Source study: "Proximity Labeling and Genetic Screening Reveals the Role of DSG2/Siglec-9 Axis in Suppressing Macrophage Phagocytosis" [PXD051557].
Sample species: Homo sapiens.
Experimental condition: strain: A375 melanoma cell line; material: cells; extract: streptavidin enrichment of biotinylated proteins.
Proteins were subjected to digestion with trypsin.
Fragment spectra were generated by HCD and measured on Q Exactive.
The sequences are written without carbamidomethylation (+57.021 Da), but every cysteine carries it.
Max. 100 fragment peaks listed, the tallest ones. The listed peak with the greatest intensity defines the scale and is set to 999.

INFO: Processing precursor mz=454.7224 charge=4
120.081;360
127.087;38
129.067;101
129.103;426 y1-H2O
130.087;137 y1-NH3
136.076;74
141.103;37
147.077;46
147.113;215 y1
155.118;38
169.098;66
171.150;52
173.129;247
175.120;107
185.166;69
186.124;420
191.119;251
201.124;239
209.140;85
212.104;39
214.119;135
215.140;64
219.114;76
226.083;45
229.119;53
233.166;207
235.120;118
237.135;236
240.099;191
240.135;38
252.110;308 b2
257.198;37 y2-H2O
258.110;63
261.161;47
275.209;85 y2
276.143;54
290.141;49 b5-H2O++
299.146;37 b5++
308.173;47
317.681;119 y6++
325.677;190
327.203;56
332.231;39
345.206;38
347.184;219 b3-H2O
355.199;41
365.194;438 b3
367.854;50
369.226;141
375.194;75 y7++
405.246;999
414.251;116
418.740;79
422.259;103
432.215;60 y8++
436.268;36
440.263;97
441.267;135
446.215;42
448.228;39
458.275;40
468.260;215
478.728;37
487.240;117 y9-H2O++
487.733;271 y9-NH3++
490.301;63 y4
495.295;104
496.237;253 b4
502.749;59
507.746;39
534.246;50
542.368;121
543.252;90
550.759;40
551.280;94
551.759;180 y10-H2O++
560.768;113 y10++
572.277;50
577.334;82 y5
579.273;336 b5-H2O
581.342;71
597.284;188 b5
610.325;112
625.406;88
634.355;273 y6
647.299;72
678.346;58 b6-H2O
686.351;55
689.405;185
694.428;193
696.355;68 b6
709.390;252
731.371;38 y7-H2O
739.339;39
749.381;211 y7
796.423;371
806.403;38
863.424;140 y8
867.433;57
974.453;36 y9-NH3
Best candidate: HNLMTVEQNN[+0.9840]GSSQKK
P(correct): 0.99
Could also be: -
Mods: deamidation on N10 | Calculated monoisotopic mass: 1814.8581 Da | Mass error: +1.3 ppm | Matched intensity: 36% | Backbone bonds with an ion: 12 of 15 | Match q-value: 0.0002 | Protein match: Serine/threonine-protein kinase PRP4 homolog (PRP4K, Q13523) | Location: 611-626 | Organism: Homo sapiens | Measured neutral mass: 1814.860 Da | Order not fixed by the main ion series: H1-N2, E7-Q8, S13-Q14